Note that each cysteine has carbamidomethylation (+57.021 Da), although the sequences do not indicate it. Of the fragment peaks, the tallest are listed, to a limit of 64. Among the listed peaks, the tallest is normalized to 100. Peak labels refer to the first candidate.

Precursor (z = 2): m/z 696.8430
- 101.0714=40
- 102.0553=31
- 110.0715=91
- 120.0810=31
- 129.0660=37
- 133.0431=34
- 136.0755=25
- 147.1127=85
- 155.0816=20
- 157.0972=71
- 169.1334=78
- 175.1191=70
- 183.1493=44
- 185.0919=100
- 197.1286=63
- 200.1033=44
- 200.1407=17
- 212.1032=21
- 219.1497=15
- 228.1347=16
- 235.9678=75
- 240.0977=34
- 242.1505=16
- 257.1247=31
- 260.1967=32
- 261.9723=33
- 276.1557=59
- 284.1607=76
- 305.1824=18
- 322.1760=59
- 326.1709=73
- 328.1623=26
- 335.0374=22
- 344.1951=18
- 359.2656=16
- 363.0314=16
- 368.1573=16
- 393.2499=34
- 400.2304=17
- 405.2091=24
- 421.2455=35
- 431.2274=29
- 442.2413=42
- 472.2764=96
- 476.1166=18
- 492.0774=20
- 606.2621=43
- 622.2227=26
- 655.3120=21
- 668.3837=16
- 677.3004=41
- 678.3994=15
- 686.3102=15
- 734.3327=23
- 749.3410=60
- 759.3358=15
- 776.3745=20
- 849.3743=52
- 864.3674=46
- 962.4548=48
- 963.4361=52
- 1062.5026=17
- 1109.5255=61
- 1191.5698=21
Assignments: {"147.1127": "y1", "305.1824": "y3", "442.2413": "y4", "686.3102": "y6", "849.3743": "y7", "962.4548": "y8", "1109.5255": "y9", "185.0919": "b2", "284.1607": "b3", "431.2274": "b4", "1191.5698": "y10-NH3", "157.0972": "a2", "344.1951": "int(PVF)", "102.0553": "Imm-E", "110.0715": "Imm-H", "120.0810": "Imm-F", "136.0755": "Imm-Y"}
Proposed peptide: SPVFLYEDHTGK
Est. probability: 0.99
Chemical formula: C64H93N15O20
Calculated mass: 1391.6721 Da
Precursor mass error: -0.5 ppm
Intensity explained: 33%
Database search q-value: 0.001
Measured neutral mass: 1391.671 Da
Order taken from the database: S1-P2, E7-D8, T10-G11

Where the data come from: Species of origin: Canis lupus familiaris. Recorded for this sample: strain: adipose-derived mesenchymal stem cells; material: secretome (conditioned culture medium); health: healthy donor; medium: serum-free DMEM low glucose, 48 h; extract: TCA/deoxycholate protein precipitation, trypsin digest. Digestion was done with trypsin. Analysis was carried out on Q Exactive Plus.